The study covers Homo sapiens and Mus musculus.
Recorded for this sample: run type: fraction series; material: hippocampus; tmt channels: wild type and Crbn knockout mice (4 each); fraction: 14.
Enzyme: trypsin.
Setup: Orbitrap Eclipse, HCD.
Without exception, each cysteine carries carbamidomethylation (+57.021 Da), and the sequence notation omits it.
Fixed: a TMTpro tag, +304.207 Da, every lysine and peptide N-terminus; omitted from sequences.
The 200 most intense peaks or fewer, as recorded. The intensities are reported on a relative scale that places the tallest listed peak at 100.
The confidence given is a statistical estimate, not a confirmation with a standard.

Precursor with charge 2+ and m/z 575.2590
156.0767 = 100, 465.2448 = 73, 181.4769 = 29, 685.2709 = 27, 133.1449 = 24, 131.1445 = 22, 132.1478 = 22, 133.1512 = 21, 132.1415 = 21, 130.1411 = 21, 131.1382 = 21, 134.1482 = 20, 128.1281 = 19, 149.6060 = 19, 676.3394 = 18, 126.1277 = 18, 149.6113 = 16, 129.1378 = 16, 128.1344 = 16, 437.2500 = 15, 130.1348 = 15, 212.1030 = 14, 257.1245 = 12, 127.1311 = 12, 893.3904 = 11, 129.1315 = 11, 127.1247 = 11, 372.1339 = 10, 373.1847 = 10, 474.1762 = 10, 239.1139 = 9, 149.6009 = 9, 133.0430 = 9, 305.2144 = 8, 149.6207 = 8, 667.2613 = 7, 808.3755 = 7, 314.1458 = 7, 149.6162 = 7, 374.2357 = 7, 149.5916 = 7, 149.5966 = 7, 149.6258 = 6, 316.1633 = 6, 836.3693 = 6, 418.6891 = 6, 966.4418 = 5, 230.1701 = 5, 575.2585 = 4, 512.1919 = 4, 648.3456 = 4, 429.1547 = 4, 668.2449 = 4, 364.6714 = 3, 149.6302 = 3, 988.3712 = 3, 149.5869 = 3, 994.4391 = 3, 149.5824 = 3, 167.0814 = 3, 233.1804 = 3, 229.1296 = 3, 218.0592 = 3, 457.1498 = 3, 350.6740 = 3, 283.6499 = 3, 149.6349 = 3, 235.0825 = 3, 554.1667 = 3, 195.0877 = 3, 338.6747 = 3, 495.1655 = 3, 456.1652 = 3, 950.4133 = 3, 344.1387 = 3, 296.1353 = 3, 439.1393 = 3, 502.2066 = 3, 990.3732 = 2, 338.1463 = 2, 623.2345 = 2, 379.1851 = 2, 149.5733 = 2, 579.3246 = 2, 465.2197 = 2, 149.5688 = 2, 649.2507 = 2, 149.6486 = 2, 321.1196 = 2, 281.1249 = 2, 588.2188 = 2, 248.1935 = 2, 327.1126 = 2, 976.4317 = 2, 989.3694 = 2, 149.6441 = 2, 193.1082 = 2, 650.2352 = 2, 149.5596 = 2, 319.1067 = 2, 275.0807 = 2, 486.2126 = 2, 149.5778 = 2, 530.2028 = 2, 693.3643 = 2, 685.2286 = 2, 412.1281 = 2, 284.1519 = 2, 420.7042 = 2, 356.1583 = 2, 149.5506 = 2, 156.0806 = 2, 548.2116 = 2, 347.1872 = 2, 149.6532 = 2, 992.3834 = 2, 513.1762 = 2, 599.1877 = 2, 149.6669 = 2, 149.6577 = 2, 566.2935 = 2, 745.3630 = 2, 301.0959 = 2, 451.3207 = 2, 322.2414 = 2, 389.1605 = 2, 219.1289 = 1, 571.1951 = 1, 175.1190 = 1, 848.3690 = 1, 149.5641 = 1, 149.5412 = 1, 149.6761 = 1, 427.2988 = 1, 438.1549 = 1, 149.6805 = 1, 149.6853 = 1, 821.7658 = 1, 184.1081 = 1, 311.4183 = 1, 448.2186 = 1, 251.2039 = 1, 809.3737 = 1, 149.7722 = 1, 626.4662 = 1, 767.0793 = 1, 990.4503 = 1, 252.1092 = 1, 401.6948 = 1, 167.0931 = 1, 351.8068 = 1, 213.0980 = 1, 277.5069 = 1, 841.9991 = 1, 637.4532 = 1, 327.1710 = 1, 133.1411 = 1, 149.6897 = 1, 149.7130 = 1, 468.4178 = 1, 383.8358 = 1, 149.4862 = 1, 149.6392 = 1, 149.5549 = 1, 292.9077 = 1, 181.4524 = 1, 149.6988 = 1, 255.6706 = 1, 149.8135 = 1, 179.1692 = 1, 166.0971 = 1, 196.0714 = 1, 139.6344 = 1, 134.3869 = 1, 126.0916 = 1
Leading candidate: CPNCGTH (0.99)
Calculated mass: 1148.5028 Da | Precursor error: +0.6 ppm | Explained intensity: 67% | Bond coverage: 6 of 6 | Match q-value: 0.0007 | Peptide ends: one end was not made by the enzyme
Explained peaks:
- 156.0767: y1
- 465.2448: b1
- 685.2709: y6
- 133.1449: reporter
- 131.1445: reporter
- 132.1478: reporter
- 133.1512: reporter
- 132.1415: reporter
- 130.1411: reporter
- 131.1382: reporter
- 134.1482: reporter
- 128.1281: reporter
- 676.3394: b3
- 126.1277: reporter
- 129.1378: reporter
- 128.1344: reporter
- 437.2500: a1
- 130.1348: reporter
- 212.1030: PN internal
- 257.1245: y2
- 127.1311: reporter
- 893.3904: b5
- 129.1315: reporter
- 127.1247: reporter
- 372.1339: PNC internal
- 474.1762: y4
- 239.1139: y2-H2O
- 133.0430: Imm-C(cam)
- 305.2144: cleaved tag
- 667.2613: y6-H2O
- 808.3755: a4
- 314.1458: y3
- 836.3693: b4
- 966.4418: a6
- 575.2585: p^2+
- 648.3456: a3
- 429.1547: PNCG internal
- 668.2449: y6-NH3
- 994.4391: b6
- 218.0592: CG internal
- 456.1652: y4-H2O
- 296.1353: y3-H2O
- 588.2188: y5
- 976.4317: b6-H2O
- 319.1067: CGT internal
- 275.0807: NC internal
- 530.2028: PNCGT internal
- 301.0959: CGT-H2O internal
- 571.1951: y5-NH3
- 184.1081: PN-CO internal
- 809.3737: a4 M+1
- 133.1411: reporter